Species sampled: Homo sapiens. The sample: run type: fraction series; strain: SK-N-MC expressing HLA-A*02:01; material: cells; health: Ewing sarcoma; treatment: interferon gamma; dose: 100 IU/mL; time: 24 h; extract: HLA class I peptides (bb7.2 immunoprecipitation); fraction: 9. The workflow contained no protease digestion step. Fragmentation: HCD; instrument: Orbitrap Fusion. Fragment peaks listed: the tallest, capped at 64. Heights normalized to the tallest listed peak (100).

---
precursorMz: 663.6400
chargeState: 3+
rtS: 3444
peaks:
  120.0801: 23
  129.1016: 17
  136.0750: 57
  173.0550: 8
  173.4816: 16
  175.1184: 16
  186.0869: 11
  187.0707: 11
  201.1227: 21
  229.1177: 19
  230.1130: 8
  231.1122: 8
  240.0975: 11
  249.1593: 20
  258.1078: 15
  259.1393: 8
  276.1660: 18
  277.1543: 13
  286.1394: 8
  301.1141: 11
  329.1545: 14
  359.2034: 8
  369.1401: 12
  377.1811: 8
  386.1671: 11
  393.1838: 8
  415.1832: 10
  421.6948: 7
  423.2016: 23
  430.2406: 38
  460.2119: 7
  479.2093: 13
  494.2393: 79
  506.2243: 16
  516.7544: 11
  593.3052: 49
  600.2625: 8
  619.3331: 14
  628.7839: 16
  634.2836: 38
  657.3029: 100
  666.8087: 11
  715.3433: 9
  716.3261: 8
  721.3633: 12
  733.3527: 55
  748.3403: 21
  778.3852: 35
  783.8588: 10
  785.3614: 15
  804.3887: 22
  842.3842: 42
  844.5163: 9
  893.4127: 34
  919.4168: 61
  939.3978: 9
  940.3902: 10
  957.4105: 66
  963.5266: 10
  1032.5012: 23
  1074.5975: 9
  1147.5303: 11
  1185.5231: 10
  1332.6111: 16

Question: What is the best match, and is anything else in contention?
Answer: FTQEQVADIDGQYAM[+15.9949]TR (0.99)

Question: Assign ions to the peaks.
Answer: 175.1184 -> y1; 276.1660 -> y2; 423.2016 -> y3; 494.2393 -> y4; 657.3029 -> y5; 329.1545 -> y5^2; 785.3614 -> y6; 393.1838 -> y6^2; 842.3842 -> y7; 421.6948 -> y7^2; 957.4105 -> y8; 479.2093 -> y8^2; 1185.5231 -> y10; 628.7839 -> y11^2; 377.1811 -> b3; 506.2243 -> b4; 634.2836 -> b5; 733.3527 -> b6; 804.3887 -> b7; 919.4168 -> b8; 1032.5012 -> b9; 1147.5303 -> b10; 1332.6111 -> b12; 259.1393 -> y2-NH3; 359.2034 -> y3-CH4SO; 430.2406 -> y4-CH4SO; 593.3052 -> y5-CH4SO; 721.3633 -> y6-CH4SO; 778.3852 -> y7-CH4SO; 893.4127 -> y8-CH4SO; 939.3978 -> y8-H2O; 940.3902 -> y8-NH3; 231.1122 -> b2-H2O; 715.3433 -> b6-H2O; 716.3261 -> b6-NH3; 173.0550 -> int DG; 186.0869 -> int GQ; 187.0707 -> int AD; 201.1227 -> int DI-CO; 229.1177 -> int DI; 230.1130 -> int TQ; 240.0975 -> int QE-H2O; 258.1078 -> int QE; 286.1394 -> int VAD; 301.1141 -> int DGQ; 386.1671 -> int QEQ; 415.1832 -> int ADID; 120.0801 -> immonium F; 136.0750 -> immonium Y

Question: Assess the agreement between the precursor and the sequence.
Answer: By calculation the m/z is 663.6388, which means an error of +1.8 ppm.

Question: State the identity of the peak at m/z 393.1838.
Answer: Ion y6^2 is the peak at m/z 393.1838: the last 6 residues (QYAMTR), charge 2+.